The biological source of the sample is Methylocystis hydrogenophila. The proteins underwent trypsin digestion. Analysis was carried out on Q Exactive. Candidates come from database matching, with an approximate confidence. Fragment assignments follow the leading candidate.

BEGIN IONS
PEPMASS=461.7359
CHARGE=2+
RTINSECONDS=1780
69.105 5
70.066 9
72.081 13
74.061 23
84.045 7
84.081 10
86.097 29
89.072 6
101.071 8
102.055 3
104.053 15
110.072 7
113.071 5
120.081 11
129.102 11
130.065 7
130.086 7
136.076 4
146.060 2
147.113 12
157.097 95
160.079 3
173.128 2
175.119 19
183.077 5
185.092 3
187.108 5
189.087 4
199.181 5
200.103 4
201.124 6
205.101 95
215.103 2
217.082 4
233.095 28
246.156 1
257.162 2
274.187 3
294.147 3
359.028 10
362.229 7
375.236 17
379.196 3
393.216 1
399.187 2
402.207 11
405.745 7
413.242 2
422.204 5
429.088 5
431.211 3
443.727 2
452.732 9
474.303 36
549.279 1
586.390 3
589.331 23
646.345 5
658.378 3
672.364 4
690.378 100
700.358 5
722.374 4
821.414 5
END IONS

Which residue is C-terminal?
That is arginine (R).

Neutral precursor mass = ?
921.457 Da, i.e. (m/z − 1.00728) × 2.

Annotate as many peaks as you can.
72.08 is imm V; 74.06 is a1; 104.05 is imm M; 173.13 is VT-CO internal; 175.12 is y1; 187.11 is DV-CO internal; 189.09 is TD-CO internal; 201.12 is VT internal; 205.10 is a2; 215.10 is DV internal; 217.08 is TD internal; 233.10 is b2; 257.16 is y2-NH3; 274.19 is y2; 375.24 is y3; 402.21 is y7-H2O++; 452.73 is precursor-H2O++; 474.30 is y4; 589.33 is y5; 672.36 is y6-H2O; 690.38 is y6; 821.41 is y7

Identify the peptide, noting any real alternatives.
1) TMTDVTVR [99%]

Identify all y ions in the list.
y1, y2, y3, y4, y5, y6 and y7.

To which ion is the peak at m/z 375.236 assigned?
The ion y3 accounts for m/z 375.236: the last 3 residues (TVR), charge 1+.

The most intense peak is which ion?
The ion observed at m/z 690.378 is y6. It represents the last 6 residues (TDVTVR), charge 1+.

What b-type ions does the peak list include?
b2.